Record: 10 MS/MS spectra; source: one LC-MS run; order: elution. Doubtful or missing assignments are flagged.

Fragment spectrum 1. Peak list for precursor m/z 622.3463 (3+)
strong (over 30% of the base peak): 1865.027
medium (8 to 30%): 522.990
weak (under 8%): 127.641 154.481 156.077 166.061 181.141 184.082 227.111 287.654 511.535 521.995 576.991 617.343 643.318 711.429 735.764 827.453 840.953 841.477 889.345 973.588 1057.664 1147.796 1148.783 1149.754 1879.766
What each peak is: y1+ at 156.077, y2+ at 227.111, y6+ at 711.429, b8+ at 827.453, y15++ at 840.953, prec+ at 1865.027
Likeliest peptide: LAGNRMLAQQAVKRTAH
How sure: 0.90
Modified residues: none

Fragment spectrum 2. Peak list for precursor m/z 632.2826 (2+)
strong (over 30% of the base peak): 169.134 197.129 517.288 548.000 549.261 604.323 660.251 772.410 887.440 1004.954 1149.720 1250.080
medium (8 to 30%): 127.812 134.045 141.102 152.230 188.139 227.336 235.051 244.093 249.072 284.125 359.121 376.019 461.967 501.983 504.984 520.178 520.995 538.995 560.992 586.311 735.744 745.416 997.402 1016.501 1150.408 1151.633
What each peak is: y1+ at 134.045, y2+ at 249.072, PAD internal at 284.125, y3-H2O+ at 359.121, b5+ at 517.288, b6-H2O+ at 586.311, b6+ at 604.323, y6+ at 660.251, b8+ at 772.410, b9+ at 887.440
Likeliest peptide: RAAAFSPADQDD
How sure: 0.99
Modified residues: none

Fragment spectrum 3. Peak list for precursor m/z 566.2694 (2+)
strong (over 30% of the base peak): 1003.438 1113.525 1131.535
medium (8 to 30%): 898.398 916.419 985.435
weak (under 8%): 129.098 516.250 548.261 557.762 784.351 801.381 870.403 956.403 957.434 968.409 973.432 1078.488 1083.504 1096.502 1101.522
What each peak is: b5+ at 516.250, prec-NH3++ at 557.762, b8-NH3+ at 784.351, b8+ at 801.381, y10-H2O+ at 898.398, y10+ at 916.419, y11-H2O+ at 985.435, y11+ at 1003.438, prec+ at 1131.535
Likeliest peptide: KSDQGVEGPGGT
How sure: 0.70
Other contenders: something else (prob. 0.30)

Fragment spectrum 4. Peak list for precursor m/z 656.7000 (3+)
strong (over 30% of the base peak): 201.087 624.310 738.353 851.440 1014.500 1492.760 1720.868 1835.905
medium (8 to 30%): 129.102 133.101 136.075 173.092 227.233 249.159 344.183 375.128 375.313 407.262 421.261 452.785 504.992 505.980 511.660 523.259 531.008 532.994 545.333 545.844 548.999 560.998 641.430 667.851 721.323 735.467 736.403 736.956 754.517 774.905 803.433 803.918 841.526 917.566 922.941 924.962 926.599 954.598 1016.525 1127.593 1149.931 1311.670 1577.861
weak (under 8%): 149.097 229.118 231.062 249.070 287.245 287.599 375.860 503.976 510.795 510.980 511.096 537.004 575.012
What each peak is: immonium Y at 136.075, a2+ at 173.092, b2+ at 201.087, b8++ at 421.261, y4+ at 523.259, y5+ at 624.310, y6-NH3+ at 721.323, y6+ at 738.353, y7+ at 851.440, a9+ at 926.599, b9+ at 954.598, y8+ at 1014.500, y9+ at 1127.593
Likeliest peptide: AELKSKAILYLNTGYQR
How sure: 0.90
Modified residues: none

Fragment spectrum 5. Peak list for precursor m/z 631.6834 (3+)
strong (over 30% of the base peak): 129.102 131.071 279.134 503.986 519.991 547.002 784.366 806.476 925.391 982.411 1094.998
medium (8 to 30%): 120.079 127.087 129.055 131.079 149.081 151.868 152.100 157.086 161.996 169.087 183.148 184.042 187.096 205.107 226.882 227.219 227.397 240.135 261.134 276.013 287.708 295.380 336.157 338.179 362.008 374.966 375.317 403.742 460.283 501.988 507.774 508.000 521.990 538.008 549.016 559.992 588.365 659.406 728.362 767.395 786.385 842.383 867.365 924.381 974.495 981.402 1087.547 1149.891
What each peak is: immonium F at 120.079, a2+ at 131.079, y7++ at 403.742, y4+ at 460.283, y5+ at 588.365, y6+ at 659.406, b8+ at 786.385, y7+ at 806.476, b10+ at 974.495, b11+ at 1087.547
Likeliest peptide: SAEEKAAVTSLFAKVKVD
How sure: 0.90
Modified residues: none

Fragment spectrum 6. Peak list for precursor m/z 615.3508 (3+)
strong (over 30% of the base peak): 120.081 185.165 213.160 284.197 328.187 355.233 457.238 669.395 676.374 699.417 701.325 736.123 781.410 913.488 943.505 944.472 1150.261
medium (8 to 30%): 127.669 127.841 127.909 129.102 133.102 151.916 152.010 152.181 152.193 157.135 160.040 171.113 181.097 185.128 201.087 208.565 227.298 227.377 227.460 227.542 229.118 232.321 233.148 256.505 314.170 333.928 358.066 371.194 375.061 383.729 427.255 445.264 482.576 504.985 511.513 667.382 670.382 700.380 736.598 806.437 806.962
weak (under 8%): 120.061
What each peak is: immonium F at 120.081, a2+ at 185.165, b2+ at 213.160, y2+ at 233.148, b3+ at 328.187, b8++ at 383.729, b9++ at 457.238, b13-H2O++ at 667.382, b7+ at 669.395, b13++ at 676.374, PNKVIF internal at 699.417, b15++ at 806.437, b9+ at 913.488
Likeliest peptide: LVDGKGVPM(+15.99)PNKVIFIT
How sure: 0.90
Modified residues: oxidation on M9

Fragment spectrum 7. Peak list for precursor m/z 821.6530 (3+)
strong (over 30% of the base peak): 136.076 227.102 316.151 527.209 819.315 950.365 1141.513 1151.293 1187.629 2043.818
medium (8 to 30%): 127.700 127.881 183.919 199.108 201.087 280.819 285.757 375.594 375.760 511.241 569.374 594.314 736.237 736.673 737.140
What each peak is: immonium Y at 136.076, y2-H2O+ at 201.087, y3+ at 316.151, b5+ at 527.209, b7+ at 819.315, b8+ at 950.365
Likeliest peptide: PDNEAYEMPSEEGYQDYEPEA
How sure: 0.60
Other contenders: something else (prob. 0.40)

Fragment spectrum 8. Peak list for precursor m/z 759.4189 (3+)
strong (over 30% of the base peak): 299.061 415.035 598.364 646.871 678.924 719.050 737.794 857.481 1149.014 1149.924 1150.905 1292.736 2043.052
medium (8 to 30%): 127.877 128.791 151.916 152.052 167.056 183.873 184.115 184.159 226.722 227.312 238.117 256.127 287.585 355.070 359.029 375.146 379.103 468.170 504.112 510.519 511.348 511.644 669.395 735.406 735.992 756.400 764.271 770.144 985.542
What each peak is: PSA-H2O internal at 238.117, PSA internal at 256.127, y6+ at 598.364, y13++ at 646.871, y7+ at 669.395, y9+ at 857.481, y10+ at 985.542, y13+ at 1292.736
Likeliest peptide: (+42.01)-SVPSALMKQPPIQSTAGAVPVR
How sure: 0.60
Other contenders: something else (prob. 0.40)

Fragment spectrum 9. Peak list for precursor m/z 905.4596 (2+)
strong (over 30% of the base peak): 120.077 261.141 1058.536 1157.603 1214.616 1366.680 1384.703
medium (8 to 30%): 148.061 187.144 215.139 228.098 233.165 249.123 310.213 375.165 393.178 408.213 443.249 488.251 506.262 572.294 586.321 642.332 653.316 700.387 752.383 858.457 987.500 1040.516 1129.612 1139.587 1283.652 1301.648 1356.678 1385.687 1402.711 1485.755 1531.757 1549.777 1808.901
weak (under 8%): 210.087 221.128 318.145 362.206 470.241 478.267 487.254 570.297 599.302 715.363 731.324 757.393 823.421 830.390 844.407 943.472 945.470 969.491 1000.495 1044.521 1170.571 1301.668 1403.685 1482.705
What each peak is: y1+ at 148.061, a2+ at 187.144, b2+ at 215.139, TF-CO internal at 221.128, TF internal at 249.123, y2+ at 261.141, b3-H2O+ at 310.213, TFL internal at 362.206, GSTF internal at 393.178, y3+ at 408.213, b4+ at 443.249, b11-H2O++ at 570.297, b5+ at 572.294, b12-NH3++ at 599.302, b13-H2O++ at 642.332, y6+ at 653.316, b6+ at 700.387, y7+ at 752.383, y8+ at 823.421, b8+ at 858.457, b9-H2O+ at 969.491, b9+ at 987.500, b10+ at 1058.536, a11+ at 1129.612, b11-H2O+ at 1139.587, b11+ at 1157.603, b12+ at 1214.616, b13-H2O+ at 1283.652, b13+ at 1301.668, b14-H2O+ at 1384.703, b14-NH3+ at 1385.687, b14+ at 1402.711, y14+ at 1482.705, b15-H2O+ at 1531.757, b15+ at 1549.777
Likeliest peptide: LTIDEKGTEAVGSTFLE
How sure: 0.99
Modified residues: none

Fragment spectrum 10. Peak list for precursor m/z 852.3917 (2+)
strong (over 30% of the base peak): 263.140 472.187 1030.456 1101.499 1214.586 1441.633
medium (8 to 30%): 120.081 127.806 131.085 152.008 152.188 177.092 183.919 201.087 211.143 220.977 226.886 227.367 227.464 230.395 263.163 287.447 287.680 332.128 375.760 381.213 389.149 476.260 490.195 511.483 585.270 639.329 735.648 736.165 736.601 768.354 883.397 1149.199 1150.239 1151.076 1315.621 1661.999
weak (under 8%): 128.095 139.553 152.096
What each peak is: immonium F at 120.081, b2+ at 201.087, y2+ at 263.140, b3+ at 332.128, b4+ at 389.149, b5-H2O+ at 472.187, y4+ at 476.260, b5+ at 490.195, b6-H2O+ at 585.270, y5+ at 639.329, y6+ at 768.354, y7+ at 883.397, y8+ at 1030.456, y9+ at 1101.499, y10+ at 1214.586, y11+ at 1315.621, b13+ at 1441.633
Likeliest peptide: (+42.01)-ASMGTLAFDEYGRPF
How sure: 0.99
Modified residues: acetylation on the N-terminus

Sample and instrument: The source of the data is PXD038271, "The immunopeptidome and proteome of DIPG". Taxonomy: Homo sapiens. Which protease was used? None; the peptides were measured undigested.